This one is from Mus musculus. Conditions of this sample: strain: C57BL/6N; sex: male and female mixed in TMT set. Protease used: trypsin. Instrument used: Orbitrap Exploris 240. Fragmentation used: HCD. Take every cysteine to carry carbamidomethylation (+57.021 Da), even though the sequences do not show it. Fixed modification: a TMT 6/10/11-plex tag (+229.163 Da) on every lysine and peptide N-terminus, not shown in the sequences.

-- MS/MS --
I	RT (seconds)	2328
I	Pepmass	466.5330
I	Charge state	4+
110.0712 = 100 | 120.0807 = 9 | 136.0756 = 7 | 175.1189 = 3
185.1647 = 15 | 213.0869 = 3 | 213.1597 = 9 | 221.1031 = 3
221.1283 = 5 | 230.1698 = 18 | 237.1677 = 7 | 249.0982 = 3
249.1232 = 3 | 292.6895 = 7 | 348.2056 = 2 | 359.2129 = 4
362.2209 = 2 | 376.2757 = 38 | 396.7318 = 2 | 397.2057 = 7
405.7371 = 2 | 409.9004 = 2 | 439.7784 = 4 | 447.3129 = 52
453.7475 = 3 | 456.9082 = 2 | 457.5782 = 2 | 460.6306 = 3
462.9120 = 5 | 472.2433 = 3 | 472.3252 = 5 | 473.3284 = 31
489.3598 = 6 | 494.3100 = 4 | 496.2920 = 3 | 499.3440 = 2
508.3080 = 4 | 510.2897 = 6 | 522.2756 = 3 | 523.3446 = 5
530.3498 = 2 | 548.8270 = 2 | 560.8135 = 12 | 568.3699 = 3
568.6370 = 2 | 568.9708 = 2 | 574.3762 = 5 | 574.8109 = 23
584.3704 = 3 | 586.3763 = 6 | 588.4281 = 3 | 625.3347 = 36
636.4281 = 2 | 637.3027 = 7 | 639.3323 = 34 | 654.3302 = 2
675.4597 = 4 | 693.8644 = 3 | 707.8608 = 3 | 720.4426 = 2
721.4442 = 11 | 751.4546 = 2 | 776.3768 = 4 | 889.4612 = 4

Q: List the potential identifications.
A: QYKHPDIFK (confidence 0.99)

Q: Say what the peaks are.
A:
ion	m/z
imm(H)	110.0712
y(1)	376.2757
intact tag	230.1698
imm(F)	120.0807
imm(Y)	136.0756
y(2)	523.3446
b(4) 2+	508.3080
b(3) 2+	439.7784
b(6) 3+	409.9004
y(3)	636.4281
y(4)	751.4546

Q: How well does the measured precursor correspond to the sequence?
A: The error is +0.3 ppm relative to the theoretical m/z of 466.5328.

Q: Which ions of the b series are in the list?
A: b3, b4 and b6.

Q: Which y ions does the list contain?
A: y1, y2, y3 and y4.

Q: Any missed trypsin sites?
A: 1 (after K3).